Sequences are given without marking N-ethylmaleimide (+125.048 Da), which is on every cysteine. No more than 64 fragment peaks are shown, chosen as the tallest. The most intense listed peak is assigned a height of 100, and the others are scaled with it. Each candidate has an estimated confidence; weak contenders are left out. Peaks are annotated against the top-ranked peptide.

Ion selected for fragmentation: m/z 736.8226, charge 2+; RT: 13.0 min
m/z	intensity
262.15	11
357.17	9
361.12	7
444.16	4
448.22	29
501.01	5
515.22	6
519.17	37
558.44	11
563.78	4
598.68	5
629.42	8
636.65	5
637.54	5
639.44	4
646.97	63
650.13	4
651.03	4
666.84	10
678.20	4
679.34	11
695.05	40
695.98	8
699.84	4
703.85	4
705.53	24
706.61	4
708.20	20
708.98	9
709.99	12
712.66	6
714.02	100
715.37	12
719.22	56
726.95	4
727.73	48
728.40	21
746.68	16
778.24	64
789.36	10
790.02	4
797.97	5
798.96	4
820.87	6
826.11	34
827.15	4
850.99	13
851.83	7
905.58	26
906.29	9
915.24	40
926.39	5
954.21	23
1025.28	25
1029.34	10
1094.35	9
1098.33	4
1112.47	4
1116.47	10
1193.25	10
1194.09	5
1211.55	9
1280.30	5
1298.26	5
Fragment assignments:
262.15  y2
361.12  y3
448.22  y4
519.17  y5
646.97  y6
778.24  y7
915.24  y8
1029.34  y9
515.22  y9 2+
1116.47  y10
357.17  b2
444.16  b3
695.05  b5
826.11  b6
954.21  b7
1025.28  b8
1112.47  b9
1211.55  b10
1298.26  b11
501.01  y5-H2O
1098.33  y10-H2O
678.20  b5-NH3
1094.35  b9-H2O
1193.25  b10-H2O
1280.30  b11-H2O
727.73  p-H2O 2+
695.98  b5 isotope
827.15  b6 isotope
1194.09  b10-H2O isotope
Putative peptide: CQSNHMQASVSR
How sure: 0.99
Modified residues: only the fixed ones
Elemental formula: C57H93N21O21S2
Calculated mass: 1471.6296 Da
Share of listed intensity explained: 54%
Bond coverage: 10 of 11
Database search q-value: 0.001
Protein's organism: Mus musculus
Measured neutral mass: 1471.631 Da
Specificity: one end was not made by the enzyme

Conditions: Proteolytic enzyme: trypsin. The measurements used Orbitrap Fusion Lumos as the mass spectrometer and CID for fragmentation. The fragment scans are low resolution (about ±0.5 m/z).